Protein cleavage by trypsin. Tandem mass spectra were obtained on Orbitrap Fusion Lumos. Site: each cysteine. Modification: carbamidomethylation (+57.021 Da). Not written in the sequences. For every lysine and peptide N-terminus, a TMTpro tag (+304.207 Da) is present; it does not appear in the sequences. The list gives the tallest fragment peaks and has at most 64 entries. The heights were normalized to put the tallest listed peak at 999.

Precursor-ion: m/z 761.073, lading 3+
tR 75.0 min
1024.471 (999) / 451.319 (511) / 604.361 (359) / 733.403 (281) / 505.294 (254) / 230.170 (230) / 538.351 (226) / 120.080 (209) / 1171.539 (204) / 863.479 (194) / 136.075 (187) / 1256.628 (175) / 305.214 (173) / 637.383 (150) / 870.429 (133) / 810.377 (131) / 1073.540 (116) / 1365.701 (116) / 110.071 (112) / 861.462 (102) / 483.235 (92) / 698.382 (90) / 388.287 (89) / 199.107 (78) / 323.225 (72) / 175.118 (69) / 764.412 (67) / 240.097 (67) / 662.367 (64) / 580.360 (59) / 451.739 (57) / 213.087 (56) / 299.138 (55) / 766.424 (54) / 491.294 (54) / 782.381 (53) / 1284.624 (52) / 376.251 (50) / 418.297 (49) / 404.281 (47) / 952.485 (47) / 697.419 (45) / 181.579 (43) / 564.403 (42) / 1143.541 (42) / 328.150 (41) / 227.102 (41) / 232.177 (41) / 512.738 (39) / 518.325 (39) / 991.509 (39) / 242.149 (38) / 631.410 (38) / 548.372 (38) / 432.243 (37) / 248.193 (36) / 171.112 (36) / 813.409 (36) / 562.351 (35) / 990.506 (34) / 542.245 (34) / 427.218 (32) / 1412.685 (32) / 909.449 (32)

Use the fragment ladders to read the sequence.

The precursor at m/z 761.073, charge 3+, has a neutral mass of 2280.197 Da.

Series: y; read from: C-terminus; start: water plus a proton (19.018):
y1 451.319: +432.301 = K(+304.21)
y2 580.360: +129.041 = E
y3 637.383: +57.023 = G
y4 766.424: +129.041 = E
y5 863.479: +97.055 = P
Step from the last y ion to MH+: 1417.73 = a gap, not read here

Take a proton (1.007) as the start and read the b series from the N-terminus:
b1 376.251: +375.244 = A with the terminal +304.21
b2 505.294: +129.043 = E
b3 604.361: +99.067 = V
b4 733.403: +129.042 = E
b5 861.462: +128.059 = Q
b6 990.506: +129.044 = E

The complement of y 863.479 lies 428.23 from b 990.506: a gap, not read here

Sequence with mass gaps: AEVEQE<428.23>PEGEK.

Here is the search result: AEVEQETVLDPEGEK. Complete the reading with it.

TVLD weighs 428.227, for the gap of 428.23.
Whole peptide: calculated 2280.198 Da, measured 2280.197.

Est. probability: 0.99
Annotation: 451.319 [y1], 580.360 [y2], 637.383 [y3], 766.424 [y4], 863.479 [y5], 432.243 [y5^2+], 376.251 [b1], 505.294 [b2], 604.361 [b3], 733.403 [b4], 861.462 [b5], 990.506 [b6], 562.351 [y2-H2O], 1073.540 [b7-H2O], 305.214 [whole tag], 991.509 [b6 13C]